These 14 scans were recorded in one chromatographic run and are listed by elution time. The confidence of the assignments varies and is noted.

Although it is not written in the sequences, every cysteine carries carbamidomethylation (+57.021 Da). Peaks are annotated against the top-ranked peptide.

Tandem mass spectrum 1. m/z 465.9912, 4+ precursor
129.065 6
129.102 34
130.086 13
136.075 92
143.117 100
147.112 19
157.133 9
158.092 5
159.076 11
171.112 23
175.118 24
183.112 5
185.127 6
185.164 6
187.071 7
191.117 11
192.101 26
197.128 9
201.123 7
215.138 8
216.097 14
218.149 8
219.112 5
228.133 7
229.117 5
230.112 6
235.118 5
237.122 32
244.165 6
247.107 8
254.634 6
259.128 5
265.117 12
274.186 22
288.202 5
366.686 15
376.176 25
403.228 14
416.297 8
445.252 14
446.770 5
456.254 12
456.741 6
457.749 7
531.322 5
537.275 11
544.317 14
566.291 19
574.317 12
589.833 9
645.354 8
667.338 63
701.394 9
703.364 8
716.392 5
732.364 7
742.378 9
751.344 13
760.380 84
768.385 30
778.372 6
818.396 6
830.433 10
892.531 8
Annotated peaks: 175.118 = y1 +R, 456.254 = y4 +PPS, 742.378 = y7 +SAQ, 537.275 = y10 2+ +PPH, 158.092 = y1-NH3, 171.112 = a2
Peptide: TPNAPHAVPPHSAQPPSR
Conf.: 0.60
Probable co-eluting peptide: YTTYEVR, 2+, precursor 466.23. Ions: 265.117 = b2, 274.186 = y2, 403.228 = y3, 566.291 = y4, 667.338 = y5, 768.385 = y6

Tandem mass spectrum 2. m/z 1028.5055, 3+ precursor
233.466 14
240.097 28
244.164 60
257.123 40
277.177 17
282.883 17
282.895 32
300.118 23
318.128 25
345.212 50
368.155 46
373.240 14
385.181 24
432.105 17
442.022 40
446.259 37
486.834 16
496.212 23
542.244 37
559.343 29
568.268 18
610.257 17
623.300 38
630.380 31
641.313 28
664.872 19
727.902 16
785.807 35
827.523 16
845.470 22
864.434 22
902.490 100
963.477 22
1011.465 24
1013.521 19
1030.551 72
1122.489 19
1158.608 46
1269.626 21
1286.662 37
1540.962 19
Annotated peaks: 244.164 = y2 +PK, 345.212 = y3 +T, 446.259 = y4 +T, 559.343 = y5 +L, 630.380 = y6 +A, 845.470 = y9 +GSA, 902.490 = y10 +G, 1030.551 = y11 +Q, 1158.608 = y12 +Q, 1286.662 = y13 +Q, 1013.521 = y11-NH3, 542.244 = b5-H2O, 641.313 = b6-H2O, 257.123 = internal-QQ, 300.118 = internal-SET-H2O, 318.128 = internal-SET, 385.181 = internal-QQQ
Peptide: ELSETVQQQQQQQNQQQQGGSAALTTPK
Conf.: 0.90

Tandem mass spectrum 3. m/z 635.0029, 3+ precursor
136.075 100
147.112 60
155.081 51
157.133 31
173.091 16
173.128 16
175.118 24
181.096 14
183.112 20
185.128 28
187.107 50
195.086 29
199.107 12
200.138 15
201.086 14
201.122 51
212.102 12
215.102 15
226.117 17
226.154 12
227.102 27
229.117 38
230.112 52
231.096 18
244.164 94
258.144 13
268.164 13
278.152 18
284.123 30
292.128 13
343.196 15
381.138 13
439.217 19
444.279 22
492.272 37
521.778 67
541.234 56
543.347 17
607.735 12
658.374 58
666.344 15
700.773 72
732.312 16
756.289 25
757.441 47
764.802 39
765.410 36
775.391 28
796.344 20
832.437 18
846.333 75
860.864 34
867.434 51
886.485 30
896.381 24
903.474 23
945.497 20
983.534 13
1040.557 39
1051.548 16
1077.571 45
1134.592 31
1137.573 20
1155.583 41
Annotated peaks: 147.112 = y1 +K, 439.217 = y3 +YE, 666.344 = y5 +NI, 765.410 = y6 +V, 230.112 = b2 +TQ, 343.196 = b3 +I, 258.144 = y2-H2O, 212.102 = b2-H2O, 136.075 = Y immonium
Peptide: TQIAVSPNNNVVNIYEK
Conf.: 0.90

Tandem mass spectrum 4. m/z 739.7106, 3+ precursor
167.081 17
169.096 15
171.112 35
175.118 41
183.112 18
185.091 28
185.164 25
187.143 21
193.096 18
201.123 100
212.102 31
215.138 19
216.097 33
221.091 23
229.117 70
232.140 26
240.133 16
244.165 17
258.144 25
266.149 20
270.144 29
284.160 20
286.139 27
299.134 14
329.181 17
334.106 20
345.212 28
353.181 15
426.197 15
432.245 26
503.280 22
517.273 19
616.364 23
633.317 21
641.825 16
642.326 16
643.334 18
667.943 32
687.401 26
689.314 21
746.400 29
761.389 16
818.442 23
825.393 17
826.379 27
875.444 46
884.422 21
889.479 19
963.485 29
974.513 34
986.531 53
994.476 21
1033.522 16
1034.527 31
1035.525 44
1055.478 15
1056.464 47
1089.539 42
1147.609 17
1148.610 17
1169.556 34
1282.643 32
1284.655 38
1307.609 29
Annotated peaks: 345.212 = y3 +PTK, 432.245 = y4 +S, 503.280 = y5 +A, 616.364 = y6 +L, 687.401 = y7 +A, 818.442 = y8 +M, 889.479 = y9 +A, 986.531 = y10 +P, 1284.655 = y13 +PNS, 270.144 = b3-H2O
Peptide: SSLSSPSVSTPNSPAMALASPTK
Conf.: 0.90

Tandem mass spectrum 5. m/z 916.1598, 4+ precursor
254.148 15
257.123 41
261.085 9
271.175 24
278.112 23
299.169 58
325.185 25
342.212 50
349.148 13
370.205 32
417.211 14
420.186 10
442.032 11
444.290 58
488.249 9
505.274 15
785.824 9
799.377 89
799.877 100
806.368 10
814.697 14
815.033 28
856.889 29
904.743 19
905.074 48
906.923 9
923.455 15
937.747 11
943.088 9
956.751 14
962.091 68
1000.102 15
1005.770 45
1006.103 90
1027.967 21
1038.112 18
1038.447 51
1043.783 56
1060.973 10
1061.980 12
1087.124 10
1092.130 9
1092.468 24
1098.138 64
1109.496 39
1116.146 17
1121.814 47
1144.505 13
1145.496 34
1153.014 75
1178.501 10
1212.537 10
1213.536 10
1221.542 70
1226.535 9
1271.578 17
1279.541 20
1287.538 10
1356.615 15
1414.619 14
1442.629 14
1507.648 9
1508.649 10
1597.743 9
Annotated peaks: 444.290 = y4, 923.455 = y8, 1597.743 = y15, 799.377 = y15 2+, 856.889 = y16 2+ +D, 1027.967 = y19 2+ +ENV, 1109.496 = y20 2+ +Y, 1153.014 = y21 2+ +S, 1221.542 = y22 2+ +H, 814.697 = y22 3+, 1356.615 = y25 2+ +GNV, 904.743 = y25 3+, 943.088 = y26 3+ +D, 1442.629 = y27 2+ +G, 962.091 = y27 3+, 1005.770 = y28 3+ +M, 1043.783 = y29 3+ +N, 1098.138 = y30 3+ +Y, 1121.814 = y31 3+ +A, 1145.496 = y32 3+ +A, 299.169 = b4, 370.205 = b5 +A, 1144.505 = y21-NH3 2+, 1212.537 = y22-H2O 2+, 271.175 = a4, 342.212 = a5, 278.112 = internal-YN, 349.148 = internal-AYN, 420.186 = internal-AAYN, 799.877 = y15 2+ iso1, 815.033 = y22 3+ iso1, 905.074 = y25 3+ iso1, 1006.103 = y28 3+ iso1
Peptide: GGIAAYNMGDGNVHSYENVDGSTTGRDYSNDVVAR
Conf.: 0.90

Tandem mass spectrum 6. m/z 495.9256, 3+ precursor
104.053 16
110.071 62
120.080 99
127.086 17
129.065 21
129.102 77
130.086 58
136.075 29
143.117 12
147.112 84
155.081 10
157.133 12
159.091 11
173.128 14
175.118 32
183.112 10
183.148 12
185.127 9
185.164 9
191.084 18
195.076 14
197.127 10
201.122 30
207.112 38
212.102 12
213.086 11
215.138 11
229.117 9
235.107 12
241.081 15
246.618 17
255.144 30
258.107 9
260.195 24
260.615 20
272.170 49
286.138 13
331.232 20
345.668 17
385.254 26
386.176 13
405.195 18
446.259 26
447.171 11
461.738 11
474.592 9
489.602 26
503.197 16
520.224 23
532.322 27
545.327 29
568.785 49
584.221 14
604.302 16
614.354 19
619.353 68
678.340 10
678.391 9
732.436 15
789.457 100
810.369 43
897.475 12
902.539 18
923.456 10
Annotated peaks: 175.118 = y1 +R, 272.170 = y2 +P, 385.254 = y3 +I, 532.322 = y4 +F, 619.353 = y5 +S, 732.436 = y6 +I, 789.457 = y7 +G, 902.539 = y8 +I, 584.221 = b5, 255.144 = y2-NH3, 155.081 = b2-CH4SO, 520.224 = b5-CH4SO, 191.084 = a2, 474.592 = p-CH4SO 3+, 104.053 = M immonium, 110.071 = H immonium, 120.080 = F immonium
Peptide: M[Oxidation]ANNHIGISFIPR
Conf.: 0.99

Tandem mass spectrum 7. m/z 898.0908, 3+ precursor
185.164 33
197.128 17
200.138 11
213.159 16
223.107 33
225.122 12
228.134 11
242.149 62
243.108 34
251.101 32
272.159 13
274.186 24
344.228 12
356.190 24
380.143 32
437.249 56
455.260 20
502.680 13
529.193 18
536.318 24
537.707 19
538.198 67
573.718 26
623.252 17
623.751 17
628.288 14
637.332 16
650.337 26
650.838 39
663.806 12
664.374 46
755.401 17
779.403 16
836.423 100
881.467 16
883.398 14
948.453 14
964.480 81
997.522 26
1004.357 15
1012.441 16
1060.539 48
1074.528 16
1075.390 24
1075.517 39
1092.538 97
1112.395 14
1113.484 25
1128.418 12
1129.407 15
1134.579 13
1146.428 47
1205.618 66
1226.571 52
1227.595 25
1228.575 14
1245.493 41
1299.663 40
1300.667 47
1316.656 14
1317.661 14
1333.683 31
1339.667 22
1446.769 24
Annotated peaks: 274.186 = y2 +VR, 437.249 = y3 +Y, 536.318 = y4 +V, 664.374 = y5 +Q, 779.403 = y6 +D, 836.423 = y7 +G, 964.480 = y8 +Q, 1092.538 = y9 +Q, 1205.618 = y10 +L, 1333.683 = y11 +Q, 1446.769 = y12 +L, 1074.528 = y9-H2O, 1075.517 = y9-NH3, 1316.656 = y11-NH3, 242.149 = internal-AAV, 243.108 = internal-GNA, 356.190 = internal-NAAV, 1317.661 = y11-NH3 iso1
Peptide: SGCDGADNGGNAAVLQLQQGDQVYVR
Conf.: 0.90

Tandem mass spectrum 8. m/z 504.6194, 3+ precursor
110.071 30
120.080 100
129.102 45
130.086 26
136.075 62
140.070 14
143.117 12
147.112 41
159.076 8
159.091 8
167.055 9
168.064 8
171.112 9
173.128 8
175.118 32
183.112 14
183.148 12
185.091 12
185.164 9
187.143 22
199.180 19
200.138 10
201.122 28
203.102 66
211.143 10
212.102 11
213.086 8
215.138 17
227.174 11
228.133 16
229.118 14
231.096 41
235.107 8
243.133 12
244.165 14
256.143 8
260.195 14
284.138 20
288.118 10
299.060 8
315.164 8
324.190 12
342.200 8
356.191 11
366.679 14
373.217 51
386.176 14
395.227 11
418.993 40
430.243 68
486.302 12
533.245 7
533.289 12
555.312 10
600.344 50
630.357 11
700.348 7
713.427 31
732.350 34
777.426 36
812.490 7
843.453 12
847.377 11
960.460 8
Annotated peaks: 175.118 = y1 +R, 373.217 = y3 +PT, 486.302 = y4 +I, 600.344 = y5 +N, 713.427 = y6 +L, 812.490 = y7 +V, 229.118 = b2 +EV, 342.200 = b3 +L, 700.348 = b7, 356.191 = y3-NH3, 324.190 = b3-H2O, 395.227 = b4-H2O, 201.122 = a2, 288.118 = internal-ASE
Peptide: EVLASEAVLNIPTR
Conf.: 0.99

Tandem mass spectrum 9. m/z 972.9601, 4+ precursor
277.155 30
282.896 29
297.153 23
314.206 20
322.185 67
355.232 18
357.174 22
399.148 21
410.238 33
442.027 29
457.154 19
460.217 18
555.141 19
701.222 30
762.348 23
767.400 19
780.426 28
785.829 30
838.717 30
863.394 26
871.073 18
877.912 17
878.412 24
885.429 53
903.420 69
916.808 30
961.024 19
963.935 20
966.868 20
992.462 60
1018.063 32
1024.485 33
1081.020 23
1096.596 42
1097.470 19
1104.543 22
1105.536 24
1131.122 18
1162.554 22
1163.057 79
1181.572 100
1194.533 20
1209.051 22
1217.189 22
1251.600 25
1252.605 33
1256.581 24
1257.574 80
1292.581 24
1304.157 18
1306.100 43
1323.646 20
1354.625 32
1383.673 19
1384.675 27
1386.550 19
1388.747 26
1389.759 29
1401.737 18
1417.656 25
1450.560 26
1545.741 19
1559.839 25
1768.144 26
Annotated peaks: 322.185 = y2 +FR, 1417.656 = y13, 1209.051 = y21 2+, 1257.574 = y22 2+ +P, 838.717 = y22 3+, 1306.100 = y23 2+ +P, 871.073 = y23 3+, 1354.625 = y24 2+ +P, 903.420 = y24 3+, 885.429 = b7, 1181.572 = b10 +PQA, 297.153 = internal-PQA
Peptide: IIEFMHNPQAPPPPEQSWEDKPSSVSHLGSEDFR
Conf.: 0.60

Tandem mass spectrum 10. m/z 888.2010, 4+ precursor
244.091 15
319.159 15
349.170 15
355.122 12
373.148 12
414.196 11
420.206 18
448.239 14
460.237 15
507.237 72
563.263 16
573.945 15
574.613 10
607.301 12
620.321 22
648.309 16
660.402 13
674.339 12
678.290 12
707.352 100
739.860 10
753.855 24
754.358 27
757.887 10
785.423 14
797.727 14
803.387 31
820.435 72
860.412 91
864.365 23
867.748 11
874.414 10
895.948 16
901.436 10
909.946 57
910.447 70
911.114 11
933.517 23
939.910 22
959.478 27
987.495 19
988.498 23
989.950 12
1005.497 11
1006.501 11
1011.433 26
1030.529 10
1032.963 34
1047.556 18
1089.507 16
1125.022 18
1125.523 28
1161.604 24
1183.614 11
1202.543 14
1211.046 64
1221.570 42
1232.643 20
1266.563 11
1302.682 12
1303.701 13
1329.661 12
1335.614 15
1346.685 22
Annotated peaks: 319.159 = y3 +DGK, 420.206 = y4 +T, 507.237 = y5 +S, 620.321 = y6 +I, 707.352 = y7 +S, 820.435 = y8 +I, 933.517 = y9 +L, 1047.556 = y10 +N, 1161.604 = y11 +N, 1232.643 = y12 +A, 987.495 = b10, 1183.614 = b12 +PV, 1346.685 = b13 +Y, 753.855 = b14 2+ +C, 803.387 = b15 2+ +V, 860.412 = b16 2+ +N, 573.945 = b16 3+, 909.946 = b17 2+ +V, 959.478 = b18 2+ +V, 1030.529 = y10-NH3, 1329.661 = y13-NH3, 901.436 = b17-NH3 2+, 754.358 = b14 2+ iso1, 910.447 = b17 2+ iso1, 988.498 = b10 iso1
Peptide: TPLSAAAHTHPVYCVNVVGTQNANNLISISTDGK
Conf.: 0.99

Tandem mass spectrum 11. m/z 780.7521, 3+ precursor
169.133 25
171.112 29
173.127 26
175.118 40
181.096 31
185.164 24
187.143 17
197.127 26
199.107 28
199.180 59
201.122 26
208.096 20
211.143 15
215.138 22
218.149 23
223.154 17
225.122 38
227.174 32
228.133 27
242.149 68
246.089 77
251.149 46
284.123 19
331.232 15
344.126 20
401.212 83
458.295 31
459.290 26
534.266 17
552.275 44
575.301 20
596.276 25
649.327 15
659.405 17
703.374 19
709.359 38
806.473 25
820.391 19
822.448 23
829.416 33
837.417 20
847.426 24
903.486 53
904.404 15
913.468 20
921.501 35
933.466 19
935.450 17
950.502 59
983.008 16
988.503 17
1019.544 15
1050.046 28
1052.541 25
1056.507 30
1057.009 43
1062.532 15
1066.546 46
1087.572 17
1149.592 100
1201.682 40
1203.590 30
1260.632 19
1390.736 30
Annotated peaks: 218.149 = y2 +AK, 331.232 = y3 +L, 459.290 = y4 +Q, 659.405 = y6 +TV, 806.473 = y7 +F, 921.501 = y8 +D, 1052.541 = y9 +M, 1149.592 = y10 +P, 575.301 = y10 2+, 1390.736 = y12 +LQ, 1050.046 = y19 2+, 242.149 = b2 +LQ, 837.417 = b8, 950.502 = b9 +I, 201.122 = y2-NH3, 903.486 = y8-H2O, 1260.632 = y11-NH3, 225.122 = b2-NH3, 820.391 = b8-NH3, 933.466 = b9-NH3, 344.126 = internal-PMD
Peptide: LQGSSVQHILQPMDFTVQLAK
Conf.: 0.99

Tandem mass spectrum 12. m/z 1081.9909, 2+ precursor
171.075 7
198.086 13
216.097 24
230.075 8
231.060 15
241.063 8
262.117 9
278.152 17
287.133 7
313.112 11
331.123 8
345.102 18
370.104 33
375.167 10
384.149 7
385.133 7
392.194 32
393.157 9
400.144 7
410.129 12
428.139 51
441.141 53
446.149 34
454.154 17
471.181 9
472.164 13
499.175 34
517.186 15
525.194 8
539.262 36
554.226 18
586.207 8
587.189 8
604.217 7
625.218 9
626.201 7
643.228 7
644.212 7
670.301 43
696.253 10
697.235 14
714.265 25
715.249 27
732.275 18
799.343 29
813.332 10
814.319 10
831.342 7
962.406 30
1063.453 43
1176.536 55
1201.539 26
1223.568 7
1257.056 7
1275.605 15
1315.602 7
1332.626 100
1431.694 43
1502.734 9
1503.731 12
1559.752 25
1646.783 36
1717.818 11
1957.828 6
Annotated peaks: 278.152 = y2 +MK, 392.194 = y3 +N, 539.262 = y4 +F, 670.301 = y5 +M, 799.343 = y6 +E, 962.406 = y7 +Y, 1063.453 = y8 +T, 1176.536 = y9 +L, 1275.605 = y10 +V, 1332.626 = y11 +G, 1431.694 = y12 +V, 1502.734 = y13 +A, 1559.752 = y14 +G, 1646.783 = y15 +S, 1717.818 = y16 +A, 231.060 = b2 +DD, 345.102 = b3 +N, 446.149 = b4 +T, 517.186 = b5 +A, 604.217 = b6 +S, 732.275 = b8 +GA, 831.342 = b9 +V, 375.167 = y3-NH3, 1315.602 = y11-NH3, 428.139 = b4-H2O, 499.175 = b5-H2O, 586.207 = b6-H2O, 587.189 = b6-NH3, 643.228 = b7-H2O, 644.212 = b7-NH3, 714.265 = b8-H2O, 715.249 = b8-NH3, 813.332 = b9-H2O, 814.319 = b9-NH3, 198.086 = internal-NT-H2O, 216.097 = internal-NT, 230.075 = internal-DN, 262.117 = internal-FN, 287.133 = internal-NTA, 313.112 = internal-DNT-H2O, 331.123 = internal-DNT, 393.157 = internal-MFN, 1503.731 = y13 iso1
Peptide: DDNTASGAVGVLTYEMFNMK
Conf.: 0.99

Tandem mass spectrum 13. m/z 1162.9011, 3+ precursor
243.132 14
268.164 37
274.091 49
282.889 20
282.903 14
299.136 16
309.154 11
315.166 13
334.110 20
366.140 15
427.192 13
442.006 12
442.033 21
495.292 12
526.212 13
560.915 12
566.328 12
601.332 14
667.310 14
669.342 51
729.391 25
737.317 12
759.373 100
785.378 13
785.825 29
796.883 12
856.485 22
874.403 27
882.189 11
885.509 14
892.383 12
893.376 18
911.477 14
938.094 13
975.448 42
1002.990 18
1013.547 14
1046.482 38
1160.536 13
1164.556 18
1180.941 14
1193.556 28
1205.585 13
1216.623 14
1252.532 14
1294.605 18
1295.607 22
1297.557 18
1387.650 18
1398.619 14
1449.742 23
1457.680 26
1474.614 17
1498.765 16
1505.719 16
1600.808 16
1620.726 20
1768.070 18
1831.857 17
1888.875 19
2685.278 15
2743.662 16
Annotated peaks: 759.373 = y6, 874.403 = y7 +D, 975.448 = y8 +T, 1046.482 = y9 +A, 1193.556 = y10 +F, 1294.605 = y11 +T, 1457.680 = y12 +Y, 1620.726 = y13 +Y, 495.292 = b5, 566.328 = b6 +A, 729.391 = b7 +Y, 1013.547 = b10 +VQG, 1387.650 = b13 +MNE, 268.164 = internal-PGI, 299.136 = internal-PNS, 427.192 = internal-PNSQ, 601.332 = internal-PGIAYV, 1295.607 = y11 iso1
Peptide: LNPGIAYVQGMNEIVGPIYYTFATDPNSQWK
Conf.: 0.90

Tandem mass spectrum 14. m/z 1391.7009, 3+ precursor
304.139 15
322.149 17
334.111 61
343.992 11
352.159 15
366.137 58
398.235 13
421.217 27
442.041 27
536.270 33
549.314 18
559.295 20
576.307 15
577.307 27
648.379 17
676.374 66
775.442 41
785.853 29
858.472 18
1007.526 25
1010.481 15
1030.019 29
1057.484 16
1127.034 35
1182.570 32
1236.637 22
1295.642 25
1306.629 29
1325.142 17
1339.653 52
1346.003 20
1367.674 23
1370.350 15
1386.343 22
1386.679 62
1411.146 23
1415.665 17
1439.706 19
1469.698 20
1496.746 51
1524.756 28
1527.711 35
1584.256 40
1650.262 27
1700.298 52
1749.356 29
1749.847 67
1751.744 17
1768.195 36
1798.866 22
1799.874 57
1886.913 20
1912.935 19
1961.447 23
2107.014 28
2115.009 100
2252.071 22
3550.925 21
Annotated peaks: 1010.481 = y9, 1182.570 = y11 +TA, 1295.642 = y12 +I, 1524.756 = y15 +SAA, 1799.874 = y17 +QF, 1886.913 = y18 +S, 2115.009 = y20 +PM, 2252.071 = y21 +H, 1469.698 = y27 2+, 1798.866 = y33 2+, 1306.629 = y36 3+ +PSH, 577.307 = b6, 676.374 = b7 +V, 775.442 = b8 +V, 1007.526 = b10 +TM, 1496.746 = b14, 1030.019 = b19 2+, 1325.142 = b24 2+, 1439.706 = b27 2+ +SAA, 559.295 = b6-H2O, 858.472 = b9-H2O, 549.314 = a6, 648.379 = a7, 304.139 = internal-PSH-H2O, 322.149 = internal-PSH, 421.217 = internal-PSHV
Peptide: AALPSHVVTMLDNFPTNLHPMSQFSAAITALNSESSFAR
Conf.: 0.90

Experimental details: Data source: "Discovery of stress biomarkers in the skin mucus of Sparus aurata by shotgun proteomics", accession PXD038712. The sample originates from Sparus aurata. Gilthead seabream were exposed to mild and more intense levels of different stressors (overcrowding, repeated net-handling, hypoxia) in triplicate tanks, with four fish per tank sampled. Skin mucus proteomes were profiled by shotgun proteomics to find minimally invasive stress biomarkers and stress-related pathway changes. Recorded for this sample: material: skin mucus; treatment: hypoxia. Proteolysis: trypsin. The experiment used Q Exactive as its mass spectrometer.